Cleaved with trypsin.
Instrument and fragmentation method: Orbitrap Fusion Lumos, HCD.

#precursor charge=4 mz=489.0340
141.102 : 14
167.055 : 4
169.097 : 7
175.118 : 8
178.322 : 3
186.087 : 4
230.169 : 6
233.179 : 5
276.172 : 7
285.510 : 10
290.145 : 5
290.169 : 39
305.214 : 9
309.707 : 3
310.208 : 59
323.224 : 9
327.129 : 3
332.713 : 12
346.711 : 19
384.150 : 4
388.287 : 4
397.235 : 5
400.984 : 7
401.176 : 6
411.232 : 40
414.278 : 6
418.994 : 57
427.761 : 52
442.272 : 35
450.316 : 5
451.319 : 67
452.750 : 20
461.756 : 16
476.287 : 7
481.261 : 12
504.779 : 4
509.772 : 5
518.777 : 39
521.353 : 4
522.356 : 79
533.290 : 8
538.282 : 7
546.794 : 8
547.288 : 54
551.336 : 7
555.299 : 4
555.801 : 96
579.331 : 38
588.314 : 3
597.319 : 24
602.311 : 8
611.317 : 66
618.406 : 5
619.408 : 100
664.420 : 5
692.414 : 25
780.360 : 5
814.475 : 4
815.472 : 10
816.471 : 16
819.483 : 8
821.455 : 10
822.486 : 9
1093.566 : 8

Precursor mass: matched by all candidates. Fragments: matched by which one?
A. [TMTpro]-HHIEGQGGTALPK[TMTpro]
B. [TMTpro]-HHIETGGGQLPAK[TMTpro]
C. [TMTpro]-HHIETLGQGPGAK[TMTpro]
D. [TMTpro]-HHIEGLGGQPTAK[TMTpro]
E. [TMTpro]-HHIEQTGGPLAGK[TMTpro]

B
How many b and y ions does each candidate match? 9 for A, 16 for B, 10 for C, 9 for D and 8 for E.

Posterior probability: 99%
Ion assignments: 141.102 PA-CO internal, 169.097 PA internal, 186.087 GQ internal, 290.169 b2++, 305.214 intact tag, 310.208 y3++, 346.711 b3++, 411.232 b4++, 414.278 a1, 442.272 b1, 451.319 y1, 452.750 b5-H2O++, 461.756 b5++, 481.261 b6-H2O++, 509.772 b7-H2O++, 518.777 b7++, 522.356 y2, 538.282 b8-H2O++, 547.288 b8++, 551.336 a2, 579.331 b2, 602.311 b9-H2O++, 611.317 b9++, 619.408 y3, 664.420 a3, 692.414 b3, 821.455 b4, 1093.566 b8